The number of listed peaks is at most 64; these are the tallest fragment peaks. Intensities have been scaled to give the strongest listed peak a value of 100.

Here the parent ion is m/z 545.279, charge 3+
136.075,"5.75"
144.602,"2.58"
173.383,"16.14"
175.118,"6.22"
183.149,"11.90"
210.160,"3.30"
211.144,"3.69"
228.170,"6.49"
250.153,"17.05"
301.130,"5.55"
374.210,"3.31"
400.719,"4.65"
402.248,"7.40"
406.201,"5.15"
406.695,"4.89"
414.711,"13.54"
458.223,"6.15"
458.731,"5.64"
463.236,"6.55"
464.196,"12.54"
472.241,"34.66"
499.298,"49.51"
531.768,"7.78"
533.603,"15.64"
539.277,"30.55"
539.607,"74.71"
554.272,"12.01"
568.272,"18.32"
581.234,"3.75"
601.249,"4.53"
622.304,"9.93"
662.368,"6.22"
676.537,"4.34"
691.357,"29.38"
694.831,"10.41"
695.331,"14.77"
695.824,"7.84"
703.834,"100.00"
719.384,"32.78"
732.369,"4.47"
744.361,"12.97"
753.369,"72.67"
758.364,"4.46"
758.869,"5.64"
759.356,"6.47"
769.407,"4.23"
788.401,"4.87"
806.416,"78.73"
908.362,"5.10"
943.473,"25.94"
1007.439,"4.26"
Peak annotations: 175.118 -> y1 +R, 144.602 -> y2++ +L, 402.248 -> y4 +GG, 499.298 -> y5 +P, 250.153 -> y5++, 662.368 -> y6 +Y, 719.384 -> y7 +G, 806.416 -> y8 +S, 943.473 -> y9 +H, 472.241 -> y9++, 622.304 -> y11++ +YH, 703.834 -> y12++ +Y, 753.369 -> y13++ +V, 228.170 -> b2 +KV, 691.357 -> b5 +YYH, 414.711 -> b6++ +H, 458.223 -> b7++ +S, 568.272 -> b9++ +GY, 788.401 -> y8-H2O, 463.236 -> y9-H2O++, 531.768 -> y10-H2O++, 694.831 -> y12-H2O++, 744.361 -> y13-H2O++, 210.160 -> b2-H2O, 211.144 -> b2-NH3, 374.210 -> b3-NH3, 406.201 -> b6-NH3++, 539.277 -> precursor-H2O+++, 539.607 -> precursor-NH3+++, 301.130 -> int YH, 464.196 -> int YYH, 601.249 -> int YYHH, 136.075 -> Imm-Y, 695.331 -> y12-H2O++ iso1
Sequences that fit:
* KVYYHHSGYPGGLR (99%)
PTMs: none; Formula: C76H108N22O19; Theoretical neutral mass: 1632.8161 Da; Bond coverage: 11 of 13; Species: Ferrimicrobium acidiphilum; Measured neutral mass: 1632.815 Da; Order not fixed by the main ion series: Y4-H5

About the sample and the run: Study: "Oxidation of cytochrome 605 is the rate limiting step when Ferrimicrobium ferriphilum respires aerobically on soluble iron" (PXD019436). Sample source (organism): Ferrimicrobium acidiphilum DSM 19497. Recorded for this sample: strain: DSM 19497; material: cells. Digest: trypsin. Note that the data were acquired on Orbitrap Fusion with HCD fragmentation.